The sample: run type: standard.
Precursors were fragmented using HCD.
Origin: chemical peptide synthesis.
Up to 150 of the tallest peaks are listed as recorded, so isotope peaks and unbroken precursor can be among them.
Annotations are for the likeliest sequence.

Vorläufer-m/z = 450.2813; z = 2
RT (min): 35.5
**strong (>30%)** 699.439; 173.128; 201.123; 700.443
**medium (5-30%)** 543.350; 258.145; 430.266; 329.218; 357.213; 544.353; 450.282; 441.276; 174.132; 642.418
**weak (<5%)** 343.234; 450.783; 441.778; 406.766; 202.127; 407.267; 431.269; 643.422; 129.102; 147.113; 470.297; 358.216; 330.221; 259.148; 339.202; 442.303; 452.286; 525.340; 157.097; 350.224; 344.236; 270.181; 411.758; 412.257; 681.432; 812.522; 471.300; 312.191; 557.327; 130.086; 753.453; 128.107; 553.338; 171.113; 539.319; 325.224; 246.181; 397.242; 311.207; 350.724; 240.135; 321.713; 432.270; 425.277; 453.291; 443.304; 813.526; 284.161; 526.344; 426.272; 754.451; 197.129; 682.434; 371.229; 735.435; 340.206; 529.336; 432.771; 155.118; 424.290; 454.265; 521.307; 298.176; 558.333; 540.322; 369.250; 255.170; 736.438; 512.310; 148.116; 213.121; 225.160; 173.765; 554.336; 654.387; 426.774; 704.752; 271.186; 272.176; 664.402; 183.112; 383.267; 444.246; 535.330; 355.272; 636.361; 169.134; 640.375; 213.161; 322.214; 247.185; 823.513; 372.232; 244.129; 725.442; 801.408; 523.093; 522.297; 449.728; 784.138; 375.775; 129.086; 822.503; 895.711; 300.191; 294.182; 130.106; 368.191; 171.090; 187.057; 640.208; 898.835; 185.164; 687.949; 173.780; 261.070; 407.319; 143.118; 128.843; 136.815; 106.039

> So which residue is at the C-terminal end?
Lysine, written K.

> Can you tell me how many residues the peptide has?
Peptide length = 9 residues.

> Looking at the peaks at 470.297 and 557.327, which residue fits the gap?
The gap is 87.030, which matches serine (S), residue mass 87.032.

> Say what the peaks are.
699.439 is y7 | 173.128 is a2 | 201.123 is b2 | 700.443 is y7 isotope | 543.350 is y5 | 258.145 is b3 | 430.266 is y4 | 329.218 is a4 | 357.213 is b4 | 544.353 is y5 isotope | 450.282 is precursor^2 | 441.276 is precursor-18^2 | 174.132 is a2 isotope | 642.418 is y6 | 343.234 is y3 | 450.783 is precursor^2 isotope | 441.778 is precursor-18^2 isotope | 406.766 is y8^2 | 202.127 is b2 isotope | 407.267 is y8^2 isotope | 431.269 is y4 isotope | 643.422 is y6 isotope | 129.102 is y1-18 | 147.113 is y1 | 470.297 is b5 | 358.216 is b4 isotope | 330.221 is a4 isotope | 259.148 is b3 isotope | 339.202 is b4-18 | 442.303 is a5 | 452.286 is b5-18 | 525.340 is y5-18 | 157.097 is internal-GV | 350.224 is y7^2 | 344.236 is y3 isotope | 270.181 is internal-LGV | 412.257 is y4-18 | 681.432 is y7-18 | 812.522 is y8 | 471.300 is b5 isotope | 557.327 is b6 | 130.086 is y1-17 | 753.453 is b8 | 171.113 is internal-LG | 539.319 is b6-18 | 325.224 is y3-18 | 246.181 is y2 | 397.242 is internal-VLSP | 350.724 is y7^2 isotope | 240.135 is b3-18 | 321.713 is y6^2 | 432.270 is y4 2nd isotope | 453.291 is b5-18 isotope | 443.304 is a5 isotope | 813.526 is y8 isotope | 284.161 is internal-SPV | 526.344 is y5-18 isotope | 754.451 is b8 isotope | 197.129 is internal-PV | 682.434 is y7-18 isotope | 735.435 is b8-18 | 340.206 is b4-18 isotope | 529.336 is a6 | 298.176 is internal-LSP | 558.333 is b6 isotope | 540.322 is b6-18 isotope | 736.438 is b8-18 isotope | 148.116 is y1 isotope | 654.387 is b7 | 271.186 is internal-LGV isotope | 272.176 is y5^2 | 183.112 is b2-18 | 383.267 is internal-LGVL | 169.134 is internal-PV-28 | 213.161 is internal-VL | 322.214 is y6^2 isotope | 247.185 is y2 isotope | 300.191 is internal-VLS | 130.106 is y1-18 isotope | 185.164 is internal-VL-28 | 143.118 is internal-LG-28

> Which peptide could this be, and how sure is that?
1. SLGVLSPVK 99%

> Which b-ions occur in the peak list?
b2, b3, b4, b5, b6, b7 and b8.

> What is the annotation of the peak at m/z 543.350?
What appears at m/z 543.350 is y5, namely the last 5 residues (LSPVK), charge 1+.

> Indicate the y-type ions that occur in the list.
y1, y2, y3, y4, y5, y6, y7 and y8.

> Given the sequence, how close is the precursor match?
Since the calculated m/z is 450.2817, the error works out to -0.8 ppm.